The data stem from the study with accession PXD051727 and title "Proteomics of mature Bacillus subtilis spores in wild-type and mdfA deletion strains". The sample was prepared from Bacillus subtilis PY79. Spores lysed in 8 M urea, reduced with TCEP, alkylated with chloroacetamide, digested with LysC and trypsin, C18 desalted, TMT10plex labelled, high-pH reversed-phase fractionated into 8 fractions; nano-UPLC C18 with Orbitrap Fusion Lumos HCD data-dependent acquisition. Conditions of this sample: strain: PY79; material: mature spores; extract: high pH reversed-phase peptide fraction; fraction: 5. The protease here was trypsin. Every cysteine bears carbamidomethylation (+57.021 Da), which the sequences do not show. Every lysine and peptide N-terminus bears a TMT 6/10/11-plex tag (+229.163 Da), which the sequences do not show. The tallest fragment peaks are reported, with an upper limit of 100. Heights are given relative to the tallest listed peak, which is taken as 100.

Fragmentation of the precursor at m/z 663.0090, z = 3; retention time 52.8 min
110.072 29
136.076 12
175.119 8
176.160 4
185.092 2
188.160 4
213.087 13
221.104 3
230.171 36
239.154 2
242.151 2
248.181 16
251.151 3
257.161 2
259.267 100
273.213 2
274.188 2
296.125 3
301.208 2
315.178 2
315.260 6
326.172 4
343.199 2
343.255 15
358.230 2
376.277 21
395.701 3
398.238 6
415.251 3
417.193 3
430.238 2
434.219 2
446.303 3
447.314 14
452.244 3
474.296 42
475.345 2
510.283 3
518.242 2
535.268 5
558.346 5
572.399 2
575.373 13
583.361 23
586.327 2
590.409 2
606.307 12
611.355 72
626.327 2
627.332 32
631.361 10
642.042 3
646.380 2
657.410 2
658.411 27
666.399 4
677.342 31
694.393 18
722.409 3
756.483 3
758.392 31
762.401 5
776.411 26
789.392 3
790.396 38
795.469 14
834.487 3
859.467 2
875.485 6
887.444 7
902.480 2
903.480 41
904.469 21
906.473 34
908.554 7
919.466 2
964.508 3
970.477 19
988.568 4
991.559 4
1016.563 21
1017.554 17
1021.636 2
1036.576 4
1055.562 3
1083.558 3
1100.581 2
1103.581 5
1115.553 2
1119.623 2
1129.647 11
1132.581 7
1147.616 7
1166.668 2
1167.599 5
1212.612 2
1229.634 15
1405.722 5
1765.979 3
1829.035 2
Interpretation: IMHM(ox)PDLQVAATCVR
Estimated confidence: near certain, 99%
Modifications: oxidation on M4
Molecular formula: C81[13C]4H144N23[15N]O24S3
Error: -0.0 ppm
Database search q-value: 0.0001
Species: Bacillus subtilis
Stretches of unproven order: none
Annotated peaks: {"y1 +R": 175.119, "y2 +V": 274.188, "y3 +C": 434.219, "y4 +T": 535.268, "y5 +A": 606.307, "y6 +A": 677.342, "y7 +V": 776.411, "y8 +Q": 904.469, "y9 +L": 1017.554, "y10 +D": 1132.581, "y11 +P": 1229.634, "b1 +I": 343.255, "b2 +M": 474.296, "b3 +H": 611.355, "b4 +M(ox)": 758.392, "b6 +PD": 970.477, "b7 +L": 1083.558, "y2-17": 257.161, "y3-17": 417.193, "y4-17": 518.242, "y8-17": 887.444, "y10-17": 1115.553, "y11-17": 1212.612, "b4-64": 694.393, "b6-64": 906.473, "b8-64": 1147.616, "a1": 315.260, "a2": 446.303, "a3": 583.361, "a7": 1055.562, "int. VAA": 242.151, "int. PDL": 326.172, "int. VAAT": 343.199, "H immonium": 110.072, "tag ion": 230.171}